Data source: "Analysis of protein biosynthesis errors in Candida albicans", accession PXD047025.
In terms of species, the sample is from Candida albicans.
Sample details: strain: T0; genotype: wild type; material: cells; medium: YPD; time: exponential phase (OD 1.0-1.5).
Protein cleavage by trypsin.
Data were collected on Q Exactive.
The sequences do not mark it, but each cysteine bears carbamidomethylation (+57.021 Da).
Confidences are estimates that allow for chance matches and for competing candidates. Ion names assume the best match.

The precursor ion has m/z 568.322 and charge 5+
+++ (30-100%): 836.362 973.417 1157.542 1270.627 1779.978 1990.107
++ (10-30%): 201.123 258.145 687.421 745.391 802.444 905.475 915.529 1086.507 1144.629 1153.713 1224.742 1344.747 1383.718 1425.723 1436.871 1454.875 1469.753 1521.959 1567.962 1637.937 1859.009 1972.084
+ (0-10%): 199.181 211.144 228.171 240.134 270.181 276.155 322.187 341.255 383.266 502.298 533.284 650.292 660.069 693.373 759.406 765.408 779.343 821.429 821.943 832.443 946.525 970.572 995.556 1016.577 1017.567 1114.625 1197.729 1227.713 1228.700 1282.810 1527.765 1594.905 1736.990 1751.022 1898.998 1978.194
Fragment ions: 276.155 = y2, 779.343 = y7, 836.362 = y8, 973.417 = y9, 1086.507 = y10, 1157.542 = y11, 1270.627 = y12, 1383.718 = y13, 1527.765 = y15, 228.171 = b2, 341.255 = b3, 1197.729 = b10, 1454.875 = b13, 1567.962 = b14, 258.145 = y2-H2O, 211.144 = b2-NH3, 1436.871 = b13-H2O, 946.525 = precursor 3+, 201.123 = int SL, 322.187 = int ALH
Putative peptide: VKLLKQPKFDLGSLLALHGEGSTEEK
Probability: 0.99
Modified residues: none | Chemical formula: C128H213N33O39 | Cleavages seen: 12 of 25 | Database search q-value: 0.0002 | From protein: Small ribosomal subunit protein eS1 (RPS1, P40910) | Position in protein: 215-240 | Order taken from the database: V1-K2, L4-D10, G12-S13, E20-E24, E25-K26
Probably co-isolated: LGLPIGQHISIGATIDGKEVVR [z=4] - 502.298 = y4, 802.444 = y7, 915.529 = y8, 1016.577 = y9, 1144.629 = y11, 1344.747 = y13, 1779.978 = y17, 1990.107 = y19